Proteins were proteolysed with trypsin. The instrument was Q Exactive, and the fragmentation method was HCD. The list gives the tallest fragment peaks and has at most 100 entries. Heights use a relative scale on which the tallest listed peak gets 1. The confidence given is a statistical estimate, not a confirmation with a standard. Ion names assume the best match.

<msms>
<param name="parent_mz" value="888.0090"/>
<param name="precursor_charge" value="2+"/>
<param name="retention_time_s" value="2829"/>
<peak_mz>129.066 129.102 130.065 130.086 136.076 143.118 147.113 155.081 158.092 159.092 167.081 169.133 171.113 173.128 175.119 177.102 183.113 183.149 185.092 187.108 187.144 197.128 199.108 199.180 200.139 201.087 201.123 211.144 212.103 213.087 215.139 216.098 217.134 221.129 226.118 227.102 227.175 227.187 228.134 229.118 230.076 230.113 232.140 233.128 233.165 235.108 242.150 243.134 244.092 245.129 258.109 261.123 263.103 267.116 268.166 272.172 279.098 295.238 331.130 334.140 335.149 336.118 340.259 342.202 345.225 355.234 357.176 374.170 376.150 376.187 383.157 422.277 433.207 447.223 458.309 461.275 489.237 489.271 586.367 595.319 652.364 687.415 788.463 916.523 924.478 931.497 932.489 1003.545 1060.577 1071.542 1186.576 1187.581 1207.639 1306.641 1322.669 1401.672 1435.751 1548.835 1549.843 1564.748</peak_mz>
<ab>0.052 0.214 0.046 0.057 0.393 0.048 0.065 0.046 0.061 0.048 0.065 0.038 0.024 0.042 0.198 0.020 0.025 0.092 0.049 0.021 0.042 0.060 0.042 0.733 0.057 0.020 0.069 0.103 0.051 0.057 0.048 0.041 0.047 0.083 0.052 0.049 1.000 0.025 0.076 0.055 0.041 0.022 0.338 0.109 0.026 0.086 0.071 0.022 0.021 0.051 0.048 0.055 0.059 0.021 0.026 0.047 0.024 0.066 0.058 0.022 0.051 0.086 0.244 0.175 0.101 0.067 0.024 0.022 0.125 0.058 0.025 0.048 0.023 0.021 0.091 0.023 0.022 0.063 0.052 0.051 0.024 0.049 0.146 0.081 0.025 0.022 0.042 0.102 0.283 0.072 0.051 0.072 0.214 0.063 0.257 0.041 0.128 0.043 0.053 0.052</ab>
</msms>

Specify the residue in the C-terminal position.
Arginine, R.

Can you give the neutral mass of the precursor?
A neutral mass of 1774.003 Da follows from (m/z − 1.00728) × 2.

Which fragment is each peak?
143.118 -> int. IG-CO | 158.092 -> y1-NH3 | 171.113 -> int. IG | 175.119 -> y1 | 199.180 -> a2 | 201.123 -> int. LD-CO | 212.103 -> int. QT-H2O | 216.098 -> int. SQ | 227.175 -> b2 | 229.118 -> int. LD | 230.113 -> int. QT | 232.140 -> y2 | 235.108 -> int. DF-CO | 242.150 -> int. QL | 263.103 -> int. DF | 340.259 -> b3 | 342.202 -> int. ILD | 345.225 -> y3 | 355.234 -> int. QLI | 374.170 -> int. GSQT | 376.187 -> int. LDF | 433.207 -> int. LDFG | 458.309 -> y4 | 489.271 -> int. ILDF | 586.367 -> y5 | 595.319 -> y11-H2O++ | 687.415 -> y6 | 788.463 -> y7 | 916.523 -> y8 | 1003.545 -> y9 | 1060.577 -> y10 | 1207.639 -> y11 | 1322.669 -> y12 | 1435.751 -> y13 | 1548.835 -> y14 | 1549.843 -> y14 isotope

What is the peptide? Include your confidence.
{"IIILDFGSQTTQLIGR": "99%"}

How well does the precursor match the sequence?
Since the calculated m/z is 888.0067, the error works out to +2.6 ppm.

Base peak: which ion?
At m/z 227.175 the ion is b2, which denotes the first 2 residues (II), charge 1+.

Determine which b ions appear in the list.
b2 and b3.

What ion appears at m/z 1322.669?
The ion observed at m/z 1322.669 is y12. It represents the last 12 residues (DFGSQTTQLIGR), charge 1+.